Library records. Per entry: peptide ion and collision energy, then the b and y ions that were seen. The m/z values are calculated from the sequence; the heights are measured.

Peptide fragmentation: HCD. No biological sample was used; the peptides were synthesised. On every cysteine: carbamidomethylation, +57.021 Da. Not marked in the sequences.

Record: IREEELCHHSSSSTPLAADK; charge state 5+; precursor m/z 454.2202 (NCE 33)
mz:147.113 | abundance:57 | assignment:y1
mz:202.611 | abundance:5 | assignment:y4^2+
mz:262.140 | abundance:40 | assignment:y2
mz:307.679 | abundance:12 | assignment:y6^2+
mz:333.177 | abundance:34 | assignment:y3
mz:404.214 | abundance:100 | assignment:y4
mz:460.210 | abundance:10 | assignment:b11^3+
mz:517.298 | abundance:17 | assignment:y5
mz:602.780 | abundance:21 | assignment:b9^2+
mz:614.351 | abundance:8 | assignment:y6
mz:646.296 | abundance:22 | assignment:b10^2+
mz:657.320 | abundance:20 | assignment:b5
mz:689.812 | abundance:13 | assignment:b11^2+
mz:733.328 | abundance:20 | assignment:b12^2+
mz:776.844 | abundance:9 | assignment:b13^2+
mz:930.435 | abundance:8 | assignment:b7
mz:1067.494 | abundance:9 | assignment:b8

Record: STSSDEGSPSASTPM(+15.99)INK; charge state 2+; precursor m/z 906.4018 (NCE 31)
mz:147.113 | abundance:4 | assignment:y1
mz:189.087 | abundance:11 | assignment:b2
mz:261.156 | abundance:17 | assignment:y2
mz:374.240 | abundance:7 | assignment:y3
mz:478.178 | abundance:8 | assignment:b5
mz:521.275 | abundance:3 | assignment:y4
mz:531.268 | abundance:5 | assignment:y10^2+
mz:607.221 | abundance:4 | assignment:b6
mz:618.328 | abundance:69 | assignment:y5
mz:664.242 | abundance:5 | assignment:b7
mz:719.376 | abundance:14 | assignment:y6
mz:751.274 | abundance:9 | assignment:b8
mz:806.408 | abundance:21 | assignment:y7
mz:877.445 | abundance:11 | assignment:y8
mz:964.477 | abundance:8 | assignment:y9
mz:1061.530 | abundance:100 | assignment:y10
mz:1093.428 | abundance:2 | assignment:b12
mz:1148.562 | abundance:13 | assignment:y11
mz:1205.583 | abundance:25 | assignment:y12
mz:1334.626 | abundance:7 | assignment:y13
mz:1449.653 | abundance:5 | assignment:y14

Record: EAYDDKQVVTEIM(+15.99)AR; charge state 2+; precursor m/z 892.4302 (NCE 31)
mz:175.119 | abundance:27 | assignment:y1
mz:201.087 | abundance:45 | assignment:b2
mz:246.156 | abundance:15 | assignment:y2
mz:364.150 | abundance:9 | assignment:b3
mz:393.191 | abundance:20 | assignment:y3
mz:479.177 | abundance:14 | assignment:b4
mz:506.276 | abundance:30 | assignment:y4
mz:594.204 | abundance:24 | assignment:b5
mz:595.832 | abundance:16 | assignment:y10^2+
mz:635.318 | abundance:27 | assignment:y5
mz:653.345 | abundance:9 | assignment:y11^2+
mz:710.859 | abundance:4 | assignment:y12^2+
mz:722.299 | abundance:23 | assignment:b6
mz:736.366 | abundance:76 | assignment:y6
mz:792.390 | abundance:6 | assignment:y13^2+
mz:805.374 | abundance:3 | assignment:b14^2+
mz:835.434 | abundance:100 | assignment:y7
mz:850.358 | abundance:45 | assignment:b7
mz:934.503 | abundance:77 | assignment:y8
mz:949.426 | abundance:28 | assignment:b8
mz:1048.495 | abundance:9 | assignment:b9
mz:1062.561 | abundance:65 | assignment:y9
mz:1190.656 | abundance:7 | assignment:y10
mz:1305.683 | abundance:5 | assignment:y11
mz:1420.710 | abundance:5 | assignment:y12

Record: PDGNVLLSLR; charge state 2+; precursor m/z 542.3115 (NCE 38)
mz:175.119 | abundance:55 | assignment:y1
mz:213.087 | abundance:39 | assignment:b2
mz:270.108 | abundance:27 | assignment:b3
mz:288.203 | abundance:10 | assignment:y2
mz:375.235 | abundance:32 | assignment:y3
mz:384.151 | abundance:39 | assignment:b4
mz:483.220 | abundance:13 | assignment:b5
mz:488.319 | abundance:48 | assignment:y4
mz:601.403 | abundance:98 | assignment:y5
mz:700.472 | abundance:34 | assignment:y6
mz:709.388 | abundance:3 | assignment:b7
mz:814.515 | abundance:13 | assignment:y7
mz:871.536 | abundance:81 | assignment:y8
mz:986.563 | abundance:100 | assignment:y9

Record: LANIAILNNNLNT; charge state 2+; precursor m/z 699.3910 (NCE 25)
mz:120.066 | abundance:9 | assignment:y1
mz:185.128 | abundance:14 | assignment:b2
mz:234.108 | abundance:58 | assignment:y2
mz:299.171 | abundance:81 | assignment:b3
mz:347.193 | abundance:5 | assignment:y3
mz:412.255 | abundance:53 | assignment:b4
mz:461.235 | abundance:4 | assignment:y4
mz:483.293 | abundance:100 | assignment:b5
mz:575.278 | abundance:9 | assignment:y5
mz:596.377 | abundance:94 | assignment:b6
mz:689.321 | abundance:28 | assignment:y6
mz:709.461 | abundance:29 | assignment:b7
mz:802.405 | abundance:73 | assignment:y7
mz:823.504 | abundance:6 | assignment:b8
mz:915.489 | abundance:15 | assignment:y8
mz:937.547 | abundance:6 | assignment:b9
mz:986.527 | abundance:11 | assignment:y9
mz:1051.589 | abundance:20 | assignment:b10
mz:1099.611 | abundance:2 | assignment:y10
mz:1164.674 | abundance:28 | assignment:b11

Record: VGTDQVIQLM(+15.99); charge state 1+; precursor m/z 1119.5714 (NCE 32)
mz:166.053 | abundance:33 | assignment:y1
mz:279.137 | abundance:57 | assignment:y2
mz:373.172 | abundance:19 | assignment:b4
mz:407.196 | abundance:20 | assignment:y3
mz:501.230 | abundance:100 | assignment:b5
mz:600.299 | abundance:85 | assignment:b6
mz:713.383 | abundance:39 | assignment:b7
mz:841.441 | abundance:22 | assignment:b8
mz:954.525 | abundance:16 | assignment:b9

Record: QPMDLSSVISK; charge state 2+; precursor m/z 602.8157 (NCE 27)
mz:147.113 | abundance:13 | assignment:y1
mz:226.119 | abundance:2 | assignment:b2
mz:234.145 | abundance:52 | assignment:y2
mz:347.229 | abundance:22 | assignment:y3
mz:357.159 | abundance:1 | assignment:b3
mz:367.226 | abundance:1 | assignment:y7^2+
mz:446.297 | abundance:6 | assignment:y4
mz:490.260 | abundance:12 | assignment:y9^2+
mz:533.329 | abundance:27 | assignment:y5
mz:538.786 | abundance:13 | assignment:y10^2+
mz:620.361 | abundance:100 | assignment:y6
mz:733.445 | abundance:38 | assignment:y7
mz:848.472 | abundance:34 | assignment:y8
mz:971.487 | abundance:1 | assignment:b9
mz:979.513 | abundance:23 | assignment:y9
mz:1058.519 | abundance:1 | assignment:b10
mz:1076.566 | abundance:1 | assignment:y10

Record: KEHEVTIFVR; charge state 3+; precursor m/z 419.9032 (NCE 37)
mz:175.119 | abundance:51 | assignment:y1
mz:198.106 | abundance:2 | assignment:b3^2+
mz:211.132 | abundance:2 | assignment:y3^2+
mz:258.145 | abundance:2 | assignment:b2
mz:262.627 | abundance:6 | assignment:b4^2+
mz:274.187 | abundance:23 | assignment:y2
mz:312.161 | abundance:4 | assignment:b5^2+
mz:362.685 | abundance:1 | assignment:b6^2+
mz:395.204 | abundance:21 | assignment:b3
mz:421.256 | abundance:100 | assignment:y3
mz:500.782 | abundance:1 | assignment:y8^2+
mz:524.246 | abundance:21 | assignment:b4
mz:534.340 | abundance:45 | assignment:y4
mz:623.315 | abundance:6 | assignment:b5
mz:635.388 | abundance:50 | assignment:y5
mz:724.362 | abundance:4 | assignment:b6
mz:734.456 | abundance:7 | assignment:y6
mz:863.499 | abundance:3 | assignment:y7

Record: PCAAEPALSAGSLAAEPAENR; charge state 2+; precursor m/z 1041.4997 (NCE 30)
mz:175.119 | abundance:4 | assignment:y1
mz:258.091 | abundance:55 | assignment:b2
mz:289.162 | abundance:13 | assignment:y2
mz:329.128 | abundance:61 | assignment:b3
mz:400.165 | abundance:56 | assignment:b4
mz:418.204 | abundance:3 | assignment:y3
mz:489.242 | abundance:2 | assignment:y4
mz:529.208 | abundance:84 | assignment:b5
mz:586.294 | abundance:67 | assignment:y5
mz:626.260 | abundance:6 | assignment:b6
mz:697.297 | abundance:12 | assignment:b7
mz:715.337 | abundance:13 | assignment:y6
mz:777.400 | abundance:6 | assignment:y16^2+
mz:786.374 | abundance:15 | assignment:y7
mz:810.381 | abundance:12 | assignment:b8
mz:857.411 | abundance:19 | assignment:y8
mz:897.413 | abundance:5 | assignment:b9
mz:970.495 | abundance:7 | assignment:y9
mz:1025.472 | abundance:2 | assignment:b11
mz:1057.527 | abundance:8 | assignment:y10
mz:1112.504 | abundance:2 | assignment:b12
mz:1114.549 | abundance:23 | assignment:y11
mz:1185.586 | abundance:22 | assignment:y12
mz:1225.588 | abundance:1 | assignment:b13
mz:1272.618 | abundance:42 | assignment:y13
mz:1296.625 | abundance:2 | assignment:b14
mz:1367.662 | abundance:1 | assignment:b15
mz:1385.702 | abundance:14 | assignment:y14
mz:1456.739 | abundance:6 | assignment:y15
mz:1496.705 | abundance:3 | assignment:b16
mz:1553.792 | abundance:100 | assignment:y16
mz:1682.834 | abundance:9 | assignment:y17
mz:1753.871 | abundance:5 | assignment:y18
mz:1824.909 | abundance:5 | assignment:y19

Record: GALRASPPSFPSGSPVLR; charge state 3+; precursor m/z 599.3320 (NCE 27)
mz:129.066 | abundance:1 | assignment:b2
mz:175.119 | abundance:2 | assignment:y1
mz:242.666 | abundance:1 | assignment:y4^2+
mz:278.664 | abundance:1 | assignment:b6^2+
mz:327.190 | abundance:7 | assignment:b7^2+
mz:375.716 | abundance:6 | assignment:b8^2+
mz:387.271 | abundance:1 | assignment:y3
mz:406.735 | abundance:100 | assignment:y8^2+
mz:419.233 | abundance:6 | assignment:b9^2+
mz:469.288 | abundance:1 | assignment:b5
mz:480.269 | abundance:10 | assignment:y9^2+
mz:484.324 | abundance:8 | assignment:y4
mz:492.767 | abundance:9 | assignment:b10^2+
mz:541.293 | abundance:4 | assignment:b11^2+
mz:556.320 | abundance:11 | assignment:b6
mz:571.356 | abundance:4 | assignment:y5
mz:584.809 | abundance:1 | assignment:b12^2+
mz:620.838 | abundance:5 | assignment:y12^2+
mz:628.378 | abundance:15 | assignment:y6
mz:653.373 | abundance:1 | assignment:b7
mz:656.836 | abundance:1 | assignment:b14^2+
mz:715.410 | abundance:27 | assignment:y7
mz:811.438 | abundance:1 | assignment:b17^2+
mz:812.462 | abundance:68 | assignment:y8
mz:837.458 | abundance:24 | assignment:b9
mz:959.531 | abundance:2 | assignment:y9
mz:984.526 | abundance:47 | assignment:b10
mz:1046.563 | abundance:2 | assignment:y10
mz:1143.616 | abundance:1 | assignment:y11

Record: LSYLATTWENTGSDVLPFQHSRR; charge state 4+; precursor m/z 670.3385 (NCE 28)
mz:175.119 | abundance:4 | assignment:y1
mz:201.123 | abundance:16 | assignment:b2
mz:364.187 | abundance:16 | assignment:b3
mz:464.249 | abundance:9 | assignment:y7^2+
mz:477.271 | abundance:5 | assignment:b4
mz:500.595 | abundance:2 | assignment:y13^3+
mz:520.791 | abundance:9 | assignment:y8^2+
mz:548.308 | abundance:6 | assignment:b5
mz:570.325 | abundance:14 | assignment:y9^2+
mz:627.839 | abundance:12 | assignment:y10^2+
mz:643.650 | abundance:4 | assignment:y16^3+
mz:649.356 | abundance:7 | assignment:b6
mz:671.355 | abundance:100 | assignment:y11^2+
mz:699.865 | abundance:79 | assignment:y12^2+
mz:750.389 | abundance:30 | assignment:y13^2+
mz:750.403 | abundance:30 | assignment:b7
mz:807.411 | abundance:48 | assignment:y14^2+
mz:871.932 | abundance:26 | assignment:y15^2+
mz:964.972 | abundance:9 | assignment:y16^2+

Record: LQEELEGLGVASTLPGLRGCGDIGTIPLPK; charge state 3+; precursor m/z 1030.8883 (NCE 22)
mz:147.113 | abundance:2 | assignment:y1
mz:242.150 | abundance:18 | assignment:b2
mz:244.166 | abundance:8 | assignment:y2
mz:371.193 | abundance:11 | assignment:b3
mz:454.302 | abundance:11 | assignment:y4
mz:500.235 | abundance:11 | assignment:b4
mz:613.319 | abundance:15 | assignment:b5
mz:614.324 | abundance:4 | assignment:y12^2+
mz:692.374 | abundance:7 | assignment:y13^2+
mz:742.362 | abundance:19 | assignment:b6
mz:777.427 | abundance:3 | assignment:y15^2+
mz:799.383 | abundance:7 | assignment:b7
mz:825.953 | abundance:72 | assignment:y16^2+
mz:882.495 | abundance:14 | assignment:y17^2+
mz:912.467 | abundance:29 | assignment:b8
mz:933.019 | abundance:14 | assignment:y18^2+
mz:969.489 | abundance:7 | assignment:b9
mz:976.535 | abundance:35 | assignment:y19^2+
mz:1012.054 | abundance:72 | assignment:y20^2+
mz:1061.588 | abundance:21 | assignment:y21^2+
mz:1068.557 | abundance:13 | assignment:b10
mz:1069.549 | abundance:9 | assignment:b21^2+
mz:1090.099 | abundance:100 | assignment:y22^2+
mz:1139.594 | abundance:8 | assignment:b11
mz:1146.641 | abundance:13 | assignment:y23^2+
mz:1175.152 | abundance:46 | assignment:y24^2+
mz:1227.640 | abundance:3 | assignment:y12
mz:1239.673 | abundance:31 | assignment:y25^2+
mz:1296.215 | abundance:13 | assignment:y26^2+
mz:1319.181 | abundance:4 | assignment:b26^2+
mz:1360.736 | abundance:11 | assignment:y27^2+
mz:1425.257 | abundance:14 | assignment:y28^2+
mz:1440.758 | abundance:5 | assignment:b14

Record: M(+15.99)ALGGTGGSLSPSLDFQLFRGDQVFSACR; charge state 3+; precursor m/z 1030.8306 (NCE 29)
mz:175.119 | abundance:23 | assignment:y1
mz:219.080 | abundance:67 | assignment:b2
mz:332.164 | abundance:86 | assignment:b3
mz:547.254 | abundance:11 | assignment:b6
mz:865.925 | abundance:58 | assignment:y14^2+
mz:867.414 | abundance:25 | assignment:y7
mz:1023.497 | abundance:21 | assignment:y17^2+
mz:1072.023 | abundance:100 | assignment:y18^2+
mz:1115.539 | abundance:56 | assignment:y19^2+
mz:1172.081 | abundance:35 | assignment:y20^2+
mz:1215.597 | abundance:23 | assignment:y21^2+
mz:1244.108 | abundance:33 | assignment:y22^2+
mz:1272.619 | abundance:88 | assignment:y23^2+
mz:1323.142 | abundance:35 | assignment:y24^2+
mz:1380.164 | abundance:98 | assignment:y26^2+
mz:1436.706 | abundance:20 | assignment:y27^2+

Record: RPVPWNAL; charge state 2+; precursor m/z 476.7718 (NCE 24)
mz:132.102 | abundance:100 | assignment:y1
mz:203.139 | abundance:28 | assignment:y2
mz:254.161 | abundance:22 | assignment:b2
mz:317.182 | abundance:10 | assignment:y3
mz:318.684 | abundance:8 | assignment:b5^2+
mz:353.230 | abundance:68 | assignment:b3
mz:375.706 | abundance:55 | assignment:b6^2+
mz:411.224 | abundance:56 | assignment:b7^2+
mz:450.282 | abundance:2 | assignment:b4
mz:600.314 | abundance:24 | assignment:y5
mz:636.362 | abundance:26 | assignment:b5
mz:699.382 | abundance:5 | assignment:y6
mz:750.405 | abundance:86 | assignment:b6